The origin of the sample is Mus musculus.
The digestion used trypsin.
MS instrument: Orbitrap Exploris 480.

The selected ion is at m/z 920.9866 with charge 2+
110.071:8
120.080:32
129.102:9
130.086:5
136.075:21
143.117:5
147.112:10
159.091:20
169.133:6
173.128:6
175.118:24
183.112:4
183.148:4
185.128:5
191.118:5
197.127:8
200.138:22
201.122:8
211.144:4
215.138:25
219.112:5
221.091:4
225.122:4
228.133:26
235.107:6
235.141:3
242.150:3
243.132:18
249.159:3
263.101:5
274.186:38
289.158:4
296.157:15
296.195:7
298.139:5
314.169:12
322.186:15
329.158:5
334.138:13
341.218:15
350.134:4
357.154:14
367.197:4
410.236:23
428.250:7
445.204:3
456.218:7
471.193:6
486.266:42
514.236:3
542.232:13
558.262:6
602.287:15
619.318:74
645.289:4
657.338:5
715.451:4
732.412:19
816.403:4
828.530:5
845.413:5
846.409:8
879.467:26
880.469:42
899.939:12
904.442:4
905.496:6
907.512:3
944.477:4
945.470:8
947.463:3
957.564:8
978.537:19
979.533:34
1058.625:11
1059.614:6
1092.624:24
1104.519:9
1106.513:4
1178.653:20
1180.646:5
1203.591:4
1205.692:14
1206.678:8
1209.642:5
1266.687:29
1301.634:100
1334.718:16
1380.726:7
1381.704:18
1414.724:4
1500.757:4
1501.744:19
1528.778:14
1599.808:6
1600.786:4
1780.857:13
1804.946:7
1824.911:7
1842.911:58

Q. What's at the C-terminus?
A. Arginine, symbol R.

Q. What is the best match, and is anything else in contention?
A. {"NLLSLPVC[Carbamidomethyl]VLMDPDVR": 0.98}

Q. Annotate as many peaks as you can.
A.
ion	m/z
y1	175.12
a2	200.14
b2	228.13
y2	274.19
b3	341.22
b4-H2O	410.24
b4	428.25
y4	486.27
y10^2	602.29
y7	845.41
b8-H2O	879.47
b8-NH3	880.47
y8	944.48
b9-H2O	978.54
b9-NH3	979.53
b10-NH3	1092.62
y9	1104.52
y10	1203.59
y13	1500.76